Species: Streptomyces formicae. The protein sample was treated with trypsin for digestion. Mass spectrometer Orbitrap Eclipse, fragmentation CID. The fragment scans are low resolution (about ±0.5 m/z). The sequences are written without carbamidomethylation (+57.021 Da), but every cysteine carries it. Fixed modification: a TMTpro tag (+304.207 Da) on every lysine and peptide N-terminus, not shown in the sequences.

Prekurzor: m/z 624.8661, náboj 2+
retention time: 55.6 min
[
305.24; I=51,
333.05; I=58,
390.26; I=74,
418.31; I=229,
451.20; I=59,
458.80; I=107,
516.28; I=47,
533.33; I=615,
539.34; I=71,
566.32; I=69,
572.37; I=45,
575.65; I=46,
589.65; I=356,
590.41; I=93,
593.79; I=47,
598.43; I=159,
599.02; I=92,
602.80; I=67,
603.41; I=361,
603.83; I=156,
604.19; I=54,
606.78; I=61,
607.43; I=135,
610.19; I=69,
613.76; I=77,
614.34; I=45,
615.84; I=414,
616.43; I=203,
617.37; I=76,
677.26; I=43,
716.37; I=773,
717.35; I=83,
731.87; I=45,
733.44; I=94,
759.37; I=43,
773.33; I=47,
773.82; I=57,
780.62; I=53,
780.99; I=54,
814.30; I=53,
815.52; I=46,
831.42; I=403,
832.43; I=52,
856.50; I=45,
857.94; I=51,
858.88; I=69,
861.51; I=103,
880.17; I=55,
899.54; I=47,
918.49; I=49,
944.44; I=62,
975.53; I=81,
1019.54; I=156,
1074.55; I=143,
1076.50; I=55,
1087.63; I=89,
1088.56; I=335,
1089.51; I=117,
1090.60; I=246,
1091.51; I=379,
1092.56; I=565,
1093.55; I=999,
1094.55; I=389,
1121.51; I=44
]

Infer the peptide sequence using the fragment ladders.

The precursor is at m/z 624.8661, its charge is 2+, and its neutral mass is 1247.718 Da.

The y ions, taken from the C-terminus, build up from water plus a proton (19.018):
y ion 516.28: +497.26 = an unassigned stretch
y ion 716.37: +200.09 = a gap, perhaps A + E, or L/I + S, or T + V
y ion 831.42: +115.05 = D
Interval from the last y ion to the full peptide (MH+): 417.30 = L/I with the terminal +304.21

b-ion series, N-terminus onward, starting at 1.007 (a proton):
b1 418.31: +417.30 = L/I with the terminal +304.21
b2 533.33: +115.02 = D
b4 733.44: +200.11 = a gap, perhaps A + E, or L/I + S, or T + V
b ion 861.51: +128.07 = a gap, perhaps Q, or A + G
b ion 918.49: +56.98 = G
b ion 975.53: +57.04 = G
b ion 1074.55: +99.02 = V
The last b ion falls 156.16 short of MH+ minus water, which corresponds to R

These steps get as far as LD(200.11 Da)(128.07 Da)GGVR, leaving the gaps open. L stands for leucine or isoleucine, which have the same mass.

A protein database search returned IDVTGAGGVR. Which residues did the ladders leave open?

Gap 200.11 -> VT (200.116)
Gap 128.07 -> GA (128.059)
Its calculated mass is 1247.716 Da, and the precursor gives 1247.718.

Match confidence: secure
Interpreted peaks: y8 at 716.37 | b2 at 533.33 | p-18(2+) at 615.84 | y9 at 831.42 | b1 at 418.31 | b9 at 1074.55 | b6 at 861.51 | b4 at 733.44 | y8 iso1 at 717.35 | b8 at 975.53 | a1 at 390.26 | y9-17 at 814.30 | y9 iso1 at 832.43 | b7 at 918.49 | y6 at 516.28 | b3-18 at 614.34